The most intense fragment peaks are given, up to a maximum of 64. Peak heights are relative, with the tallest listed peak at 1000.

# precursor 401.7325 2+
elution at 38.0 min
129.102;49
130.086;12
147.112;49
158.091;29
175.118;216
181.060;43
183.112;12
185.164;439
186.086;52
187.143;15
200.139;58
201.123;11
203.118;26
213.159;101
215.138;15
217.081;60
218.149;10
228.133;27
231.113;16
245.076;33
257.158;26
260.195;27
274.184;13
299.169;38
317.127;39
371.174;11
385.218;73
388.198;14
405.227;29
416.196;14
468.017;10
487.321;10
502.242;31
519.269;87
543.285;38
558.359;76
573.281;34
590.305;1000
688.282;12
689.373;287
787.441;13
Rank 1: IVANMVR [0.99]
Mods: none | Molecular formula: C34H63N11O9S | Calculated monoisotopic mass: 801.4531 Da | Backbone bonds with an ion: 6 of 6 | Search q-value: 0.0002 | Protein match: MinD-related protein (VC_2067, Q9KQD3) | Precursor neutral mass: 801.450 Da | Stretches of unproven order: none
Peaks accounted for: 158.09 (y1-NH3) | 175.12 (y1) | 185.16 (a2) | 186.09 (int AN) | 213.16 (b2) | 257.16 (y2-NH3) | 274.18 (y2) | 317.13 (int ANM) | 388.20 (y3-NH3) | 405.23 (y3) | 416.20 (int VANM) | 502.24 (y4-NH3) | 519.27 (y4) | 573.28 (y5-NH3) | 590.31 (y5) | 689.37 (y6)

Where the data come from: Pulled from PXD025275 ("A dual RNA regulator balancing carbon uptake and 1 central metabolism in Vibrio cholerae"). This one is from Vibrio cholerae O1 biovar El Tor str. N16961. Conditions of this sample: material: cell lysate immunoprecipitate; genotype: wild type with SPA-tagged vcdP over-expression plasmid; treatment: anti-FLAG pull-down; medium: LB; time: mid-log phase. Enzymatic digestion was performed using trypsin. Spectra from Q Exactive Plus, fragmentation method HCD.